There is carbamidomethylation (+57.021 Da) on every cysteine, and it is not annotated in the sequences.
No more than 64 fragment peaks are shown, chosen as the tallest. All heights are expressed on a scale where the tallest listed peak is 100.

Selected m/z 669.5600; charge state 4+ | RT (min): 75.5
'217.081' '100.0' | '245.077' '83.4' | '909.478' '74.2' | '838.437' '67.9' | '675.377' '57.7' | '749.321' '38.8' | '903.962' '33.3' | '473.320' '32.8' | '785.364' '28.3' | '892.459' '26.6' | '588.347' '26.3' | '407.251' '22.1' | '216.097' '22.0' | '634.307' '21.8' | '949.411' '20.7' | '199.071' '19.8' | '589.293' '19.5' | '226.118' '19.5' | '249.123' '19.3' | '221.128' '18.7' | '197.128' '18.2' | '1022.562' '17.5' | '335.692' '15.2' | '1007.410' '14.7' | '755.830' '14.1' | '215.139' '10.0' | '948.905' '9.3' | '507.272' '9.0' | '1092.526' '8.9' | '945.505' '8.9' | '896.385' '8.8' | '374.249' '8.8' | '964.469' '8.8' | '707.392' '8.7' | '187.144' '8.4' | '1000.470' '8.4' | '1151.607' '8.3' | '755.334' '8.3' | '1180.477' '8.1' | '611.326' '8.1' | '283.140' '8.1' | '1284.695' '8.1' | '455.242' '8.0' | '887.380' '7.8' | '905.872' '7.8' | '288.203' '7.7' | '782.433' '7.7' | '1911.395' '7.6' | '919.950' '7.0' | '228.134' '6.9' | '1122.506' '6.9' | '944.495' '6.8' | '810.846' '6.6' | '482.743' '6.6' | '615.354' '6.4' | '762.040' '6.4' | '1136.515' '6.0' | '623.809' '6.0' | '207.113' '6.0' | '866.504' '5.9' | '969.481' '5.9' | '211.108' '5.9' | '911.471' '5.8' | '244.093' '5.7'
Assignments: a2 = 217.081, int(FT-CO) = 221.128, b2 = 245.077, int(FT) = 249.123, y3 = 374.249, y8^2 = 455.242, y4 = 473.320, y5 = 588.347, y6 = 675.377, y20^3 = 762.040, y7 = 838.437, y8-NH3 = 892.459, y16^2 = 903.962, y8 = 909.478, y9 = 1022.562, y10 = 1151.607
Possible peptides:
* DEFTN[Deamidated]TCPSDKEVEIAYSDVAKR [90%]
* DEFTNTCPSDKEVEIAYSDVAKR via the M+1 peak [10%]
Either deamidation, or the instrument picked a heavier isotope.
Formula: C113H175N29O44S; Monoisotopic mass: 2674.2068 Da; Precursor mass error: +1.5 ppm; Intensity explained: 52%; Bonds covered: 11 of 22; Organism: Homo sapiens; Neutral mass: 2674.211 Da

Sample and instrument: Sampled organism(s): Homo sapiens. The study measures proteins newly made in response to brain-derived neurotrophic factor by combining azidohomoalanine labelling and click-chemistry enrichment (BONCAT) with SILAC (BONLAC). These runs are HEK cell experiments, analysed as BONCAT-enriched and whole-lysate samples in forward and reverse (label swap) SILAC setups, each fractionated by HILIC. Experimental condition: material: cultured cells; fraction: HILIC fraction 13. Digest: trypsin. The experiment used HCD for fragmentation.